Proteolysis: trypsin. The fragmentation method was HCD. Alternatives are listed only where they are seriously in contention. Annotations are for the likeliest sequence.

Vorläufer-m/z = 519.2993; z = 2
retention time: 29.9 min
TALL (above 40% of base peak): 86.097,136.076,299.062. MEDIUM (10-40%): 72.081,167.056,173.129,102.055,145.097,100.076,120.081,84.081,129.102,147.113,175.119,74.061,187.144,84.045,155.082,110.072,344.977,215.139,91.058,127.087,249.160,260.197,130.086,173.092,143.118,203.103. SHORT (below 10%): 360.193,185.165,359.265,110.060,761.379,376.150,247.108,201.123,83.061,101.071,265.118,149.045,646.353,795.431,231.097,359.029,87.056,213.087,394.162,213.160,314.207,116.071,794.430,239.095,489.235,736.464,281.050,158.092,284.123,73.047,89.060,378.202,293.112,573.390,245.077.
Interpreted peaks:
147.113 y1 +K
260.197 y2 +L
359.265 y3 +V
736.464 y6 +YTI
173.092 b2 +AT
129.102 y1-H2O
130.086 y1-NH3
155.082 b2-H2O
284.123 b3-H2O
145.097 a2
314.207 internal-TIV
360.193 internal-YTI-H2O
376.150 internal-TEY-H2O
378.202 internal-YTI
394.162 internal-TEY
72.081 imm V
74.061 imm T
84.045 imm E-H2O
84.081 imm K-NH3
86.097 imm L/I
102.055 imm E
136.076 imm Y
Proposed peptides:
  ATEYTIVLK	very high
Elemental formula: C48H80N10O15
Precursor error: +3.5 ppm
Intensity explained: 50%
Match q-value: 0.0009